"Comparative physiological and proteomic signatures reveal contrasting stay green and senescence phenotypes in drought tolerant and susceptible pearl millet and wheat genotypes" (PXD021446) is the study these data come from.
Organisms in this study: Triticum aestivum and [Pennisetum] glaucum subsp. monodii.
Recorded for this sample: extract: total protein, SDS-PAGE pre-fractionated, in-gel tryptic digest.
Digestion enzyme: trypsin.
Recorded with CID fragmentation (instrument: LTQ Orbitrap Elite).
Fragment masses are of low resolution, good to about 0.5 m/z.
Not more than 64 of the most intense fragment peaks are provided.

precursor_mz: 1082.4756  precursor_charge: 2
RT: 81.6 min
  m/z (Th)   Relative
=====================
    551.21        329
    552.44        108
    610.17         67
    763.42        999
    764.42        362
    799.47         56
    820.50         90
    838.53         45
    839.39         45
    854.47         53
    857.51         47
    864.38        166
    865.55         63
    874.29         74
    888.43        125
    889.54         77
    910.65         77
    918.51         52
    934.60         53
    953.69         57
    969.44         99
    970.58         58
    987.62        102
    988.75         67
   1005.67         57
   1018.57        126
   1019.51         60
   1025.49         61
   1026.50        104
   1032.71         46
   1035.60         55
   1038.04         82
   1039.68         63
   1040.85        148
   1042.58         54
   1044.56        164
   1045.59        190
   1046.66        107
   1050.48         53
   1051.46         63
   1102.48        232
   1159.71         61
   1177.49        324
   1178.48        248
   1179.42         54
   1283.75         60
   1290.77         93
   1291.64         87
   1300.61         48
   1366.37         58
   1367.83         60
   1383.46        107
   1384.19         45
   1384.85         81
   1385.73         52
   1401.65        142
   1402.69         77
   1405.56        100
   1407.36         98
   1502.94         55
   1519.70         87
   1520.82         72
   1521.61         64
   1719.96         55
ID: NGDGTSLNDLDPTTPDNFDR (confident, 99%)
Mods: none
Calculated monoisotopic mass: 2162.9352 Da
Share of listed intensity explained: 65%
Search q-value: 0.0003
From protein: Peroxidase (CFC21_099336, A0A9R1LYU4)
Measured neutral mass: 2162.937 Da
Order not fixed by the main ion series: G2-T5, S6-L7, P12-T13, P15-D16, N17-R20
Matched peaks:
* 551.21 = y4
* 763.42 = y6
* 764.42 = y6 iso1
* 857.51 = b9-NH3
* 864.38 = y7
* 865.55 = y7 iso1
* 874.29 = b9
* 969.44 = b10-H2O
* 970.58 = b10-H2O iso1
* 987.62 = b10
* 988.75 = b10 iso1
* 1025.49 = y19^2+
* 1044.56 = y9-H2O
* 1045.59 = y9-NH3
* 1046.66 = y9-NH3 iso1
* 1102.48 = b11
* 1177.49 = y10
* 1178.48 = y10 iso1
* 1283.75 = b13-NH3
* 1290.77 = y11
* 1291.64 = y11 iso1
* 1300.61 = b13
* 1383.46 = b14-H2O
* 1401.65 = b14
* 1402.69 = b14 iso1
* 1405.56 = y12
* 1519.70 = y13
* 1520.82 = y13 iso1
* 1719.96 = y15